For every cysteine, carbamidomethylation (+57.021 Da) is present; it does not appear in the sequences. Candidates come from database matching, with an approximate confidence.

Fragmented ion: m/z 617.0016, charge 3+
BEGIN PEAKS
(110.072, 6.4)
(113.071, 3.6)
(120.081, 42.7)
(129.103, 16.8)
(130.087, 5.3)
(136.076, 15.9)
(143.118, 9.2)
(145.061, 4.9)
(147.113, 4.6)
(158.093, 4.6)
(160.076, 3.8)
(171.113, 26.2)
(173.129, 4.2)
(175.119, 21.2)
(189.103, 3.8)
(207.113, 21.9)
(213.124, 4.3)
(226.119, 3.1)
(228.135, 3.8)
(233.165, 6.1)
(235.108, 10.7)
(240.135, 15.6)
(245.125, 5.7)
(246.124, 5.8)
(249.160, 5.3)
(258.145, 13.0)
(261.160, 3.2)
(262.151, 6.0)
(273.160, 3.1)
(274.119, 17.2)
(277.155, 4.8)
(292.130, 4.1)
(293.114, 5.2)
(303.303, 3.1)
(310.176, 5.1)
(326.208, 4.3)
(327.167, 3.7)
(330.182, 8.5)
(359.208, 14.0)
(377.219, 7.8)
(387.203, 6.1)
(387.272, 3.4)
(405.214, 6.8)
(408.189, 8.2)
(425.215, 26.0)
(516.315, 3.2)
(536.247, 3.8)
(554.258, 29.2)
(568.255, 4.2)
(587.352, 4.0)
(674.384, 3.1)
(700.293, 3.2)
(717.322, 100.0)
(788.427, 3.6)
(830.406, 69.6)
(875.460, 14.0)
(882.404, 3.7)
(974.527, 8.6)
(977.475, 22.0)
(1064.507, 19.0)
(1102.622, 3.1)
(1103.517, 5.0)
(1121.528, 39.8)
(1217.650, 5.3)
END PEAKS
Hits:
1) LGSFNLDKVSNSAEVIR: 0.99
Mods: none | Formula: C80H133N23O27 | Monoisotopic mass: 1847.9741 Da | Intensity explained: 30% | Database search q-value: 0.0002 | Organism: Mus musculus
Peak identities:
imm F: 120.081
b2: 171.113
y1: 175.119
int. GSF-H2O: 274.119
b3-H2O: 240.135
b8: 875.460
b3: 258.145
a2: 143.118
b9: 974.527
a4: 377.219
b4: 405.214
b4-H2O: 387.203
y11: 1217.650
y1-NH3: 158.093
int. GSF: 292.130
y5: 587.352
y7: 788.427
y3: 387.272
y4: 516.315
y10: 1102.622
y6: 674.384

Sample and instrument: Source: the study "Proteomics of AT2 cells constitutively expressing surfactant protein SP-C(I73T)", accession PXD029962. Species of origin: Mus musculus. Sample details: strain: C57BL/6J; material: isolated lung alveolar type 2 cells; genotype: Sftpc I73T knock-in (I73T/CreERT). Digest: trypsin. MS/MS on Q Exactive HF, fragmentation by HCD.